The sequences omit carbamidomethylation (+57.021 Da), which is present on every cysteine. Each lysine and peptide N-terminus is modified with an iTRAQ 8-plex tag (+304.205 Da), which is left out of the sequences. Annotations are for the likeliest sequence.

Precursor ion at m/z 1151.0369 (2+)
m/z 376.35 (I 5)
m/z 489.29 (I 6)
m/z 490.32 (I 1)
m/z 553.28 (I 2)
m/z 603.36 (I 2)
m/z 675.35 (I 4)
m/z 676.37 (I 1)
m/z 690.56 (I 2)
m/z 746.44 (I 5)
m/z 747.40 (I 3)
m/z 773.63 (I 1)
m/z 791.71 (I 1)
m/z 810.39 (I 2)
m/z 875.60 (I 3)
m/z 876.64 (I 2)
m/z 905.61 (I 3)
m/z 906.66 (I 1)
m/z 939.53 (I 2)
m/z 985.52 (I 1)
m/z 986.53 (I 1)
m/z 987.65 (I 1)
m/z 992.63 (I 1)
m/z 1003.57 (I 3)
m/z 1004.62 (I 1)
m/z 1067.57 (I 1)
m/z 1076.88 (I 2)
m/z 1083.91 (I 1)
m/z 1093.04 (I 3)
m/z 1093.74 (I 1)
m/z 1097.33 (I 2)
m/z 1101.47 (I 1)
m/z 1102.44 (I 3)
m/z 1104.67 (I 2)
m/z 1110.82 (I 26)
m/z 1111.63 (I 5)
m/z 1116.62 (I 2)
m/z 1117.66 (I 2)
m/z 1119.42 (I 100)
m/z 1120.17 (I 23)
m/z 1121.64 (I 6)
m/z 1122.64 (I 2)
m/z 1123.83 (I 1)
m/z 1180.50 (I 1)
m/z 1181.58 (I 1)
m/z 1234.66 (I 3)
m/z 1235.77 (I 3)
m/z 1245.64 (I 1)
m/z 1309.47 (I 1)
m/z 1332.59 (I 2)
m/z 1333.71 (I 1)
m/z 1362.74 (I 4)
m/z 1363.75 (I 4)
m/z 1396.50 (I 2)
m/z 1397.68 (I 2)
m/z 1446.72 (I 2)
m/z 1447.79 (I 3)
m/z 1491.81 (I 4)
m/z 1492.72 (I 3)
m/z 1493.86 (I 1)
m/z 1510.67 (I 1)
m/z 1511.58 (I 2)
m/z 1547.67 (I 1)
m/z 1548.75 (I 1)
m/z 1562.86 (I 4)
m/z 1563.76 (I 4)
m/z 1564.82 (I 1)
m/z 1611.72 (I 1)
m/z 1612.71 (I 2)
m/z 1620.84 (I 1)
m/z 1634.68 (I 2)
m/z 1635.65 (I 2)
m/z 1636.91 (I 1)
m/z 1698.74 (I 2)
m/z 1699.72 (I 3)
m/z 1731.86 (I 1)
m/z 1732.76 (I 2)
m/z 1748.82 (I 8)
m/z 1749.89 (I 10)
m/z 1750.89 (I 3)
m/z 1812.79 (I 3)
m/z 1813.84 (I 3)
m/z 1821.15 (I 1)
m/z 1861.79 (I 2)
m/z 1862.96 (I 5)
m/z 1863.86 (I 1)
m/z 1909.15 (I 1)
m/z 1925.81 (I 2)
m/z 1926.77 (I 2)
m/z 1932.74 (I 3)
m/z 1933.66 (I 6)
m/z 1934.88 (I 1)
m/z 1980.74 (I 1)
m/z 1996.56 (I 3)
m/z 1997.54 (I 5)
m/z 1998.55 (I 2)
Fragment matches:
* 553.28 = y4+
* 810.39 = y7+
* 939.53 = y8+
* 1812.79 = y16+
* 376.35 = b1+
* 489.29 = b2+
* 603.36 = b3+
* 905.61 = b6+
* 1121.64 = b8+
* 1234.66 = b9+
* 1362.74 = b10+
* 1491.81 = b11+
* 1562.86 = b12+
* 1748.82 = b14+
* 490.32 = b2+ isotope
* 906.66 = b6+ isotope
* 1122.64 = b8+ isotope
* 1235.77 = b9+ isotope
* 1363.75 = b10+ isotope
* 1563.76 = b12+ isotope
* 1749.89 = b14+ isotope
* 1813.84 = y16+ isotope
Suggested sequence: ALNSTNSELQEAGEACM[Oxidation]R (0.99)
Modifications: oxidation on M17
Chemical formula: C84[13C]7H153N28[15N]O36S2
Calculated monoisotopic mass: 2300.0680 Da
Precursor mass error: -3.8 ppm
Share of listed intensity explained: 22%
Backbone bonds with an ion: 10 of 17
Measured neutral mass: 2300.059 Da

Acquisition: In terms of species, the sample is from Rattus rattus. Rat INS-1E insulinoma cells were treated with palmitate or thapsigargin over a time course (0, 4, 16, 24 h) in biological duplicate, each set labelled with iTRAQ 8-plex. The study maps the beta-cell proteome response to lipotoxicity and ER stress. Recorded for this sample: material: INS-1E insulinoma cells; strain: INS-1E. The proteins were cleaved with trypsin. Instrument: LTQ Orbitrap Velos, CID. Fragment m/z values are accurate only to about 0.5.